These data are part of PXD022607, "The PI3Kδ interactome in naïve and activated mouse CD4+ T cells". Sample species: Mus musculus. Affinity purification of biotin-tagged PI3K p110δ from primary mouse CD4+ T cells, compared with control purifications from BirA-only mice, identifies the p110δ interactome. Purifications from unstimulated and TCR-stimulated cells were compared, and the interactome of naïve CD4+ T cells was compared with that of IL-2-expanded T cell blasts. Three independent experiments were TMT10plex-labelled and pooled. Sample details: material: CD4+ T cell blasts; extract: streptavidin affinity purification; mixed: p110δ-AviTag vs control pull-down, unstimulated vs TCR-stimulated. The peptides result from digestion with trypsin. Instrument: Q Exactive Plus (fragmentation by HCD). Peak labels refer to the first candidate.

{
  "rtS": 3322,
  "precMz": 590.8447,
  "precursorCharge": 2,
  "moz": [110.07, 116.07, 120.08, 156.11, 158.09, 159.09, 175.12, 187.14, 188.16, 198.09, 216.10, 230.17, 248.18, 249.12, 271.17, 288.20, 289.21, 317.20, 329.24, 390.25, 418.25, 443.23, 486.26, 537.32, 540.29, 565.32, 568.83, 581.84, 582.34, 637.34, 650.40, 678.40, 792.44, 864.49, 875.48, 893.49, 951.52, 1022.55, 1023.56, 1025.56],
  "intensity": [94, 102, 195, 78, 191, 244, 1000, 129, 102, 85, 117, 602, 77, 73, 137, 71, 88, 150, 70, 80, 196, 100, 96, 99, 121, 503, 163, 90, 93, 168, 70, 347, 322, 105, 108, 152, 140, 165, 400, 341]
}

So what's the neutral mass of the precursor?
M = (m/z − 1.00728) × 2 = 1179.675 Da.

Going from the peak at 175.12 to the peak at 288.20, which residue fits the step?
The gap equals 113.08 and corresponds to leucine or isoleucine (L/I), which has a residue mass of 113.08.

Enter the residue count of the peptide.
It contains 8 residues.

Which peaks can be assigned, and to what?
y(1) +R = 175.12, y(2) +L = 288.20, y(7) = 864.49, b(1) +[TMT6plex]-S = 317.20, b(2) +T = 418.25, b(3) +F = 565.32, b(4) +I = 678.40, b(5) +N = 792.44, b(6) +T = 893.49, y(1)-NH3 = 158.09, y(2)-NH3 = 271.17, y(4)-NH3 = 486.26, b(6)-H2O = 875.48, a(1) = 289.21, a(2) = 390.25, a(3) = 537.32, a(4) = 650.40, prec-H2O(2+) = 581.84, int NT-H2O = 198.09, int NT = 216.10, int TF = 249.12, immonium F = 120.08, cleaved tag = 230.17, prec-H2O(2+) 13C = 582.34

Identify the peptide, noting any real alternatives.
[TMT6plex]-STFINTLR (almost certain, 99%)

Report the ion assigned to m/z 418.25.
m/z 418.25: b(2), the first 2 residues (ST), charge 1+.

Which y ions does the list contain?
y1, y2 and y7.